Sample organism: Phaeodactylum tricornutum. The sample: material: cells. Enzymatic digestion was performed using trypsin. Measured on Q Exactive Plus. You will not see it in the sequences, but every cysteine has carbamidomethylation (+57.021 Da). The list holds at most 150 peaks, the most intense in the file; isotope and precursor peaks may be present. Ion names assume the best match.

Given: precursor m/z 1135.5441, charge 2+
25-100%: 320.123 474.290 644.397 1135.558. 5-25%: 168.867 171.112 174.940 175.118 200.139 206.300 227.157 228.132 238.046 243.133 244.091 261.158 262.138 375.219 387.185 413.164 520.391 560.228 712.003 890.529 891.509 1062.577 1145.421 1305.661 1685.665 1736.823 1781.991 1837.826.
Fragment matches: y2 = 262.14 | y3 = 375.22 | y4 = 474.29 | y6 = 644.40 | y8 = 890.53 | y10 = 1062.58 | y12 = 1305.66 | y17 = 1736.82 | b3 = 320.12 | int(GI) = 171.11 | int(DQ) = 244.09 | int(FL) = 261.16 | int(LTGD) = 387.19
Best hit: DGFLTGDSTADQGDFVGIVLDK
How sure: 90%
PTMs: none
Formula: C99H152N24O37
Calculated mass: 2269.0750 Da
Precursor mass error: -0.6 ppm
Bonds covered: 9 of 21
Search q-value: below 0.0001
From protein: Alanine--tRNA ligase (PHATRDRAFT_15186, B7G7J0)
Order taken from the database: D1-F3, L4-T5, G6-A10, D11-Q12, G13-D14, F15-V16, G17-I18, D21-K22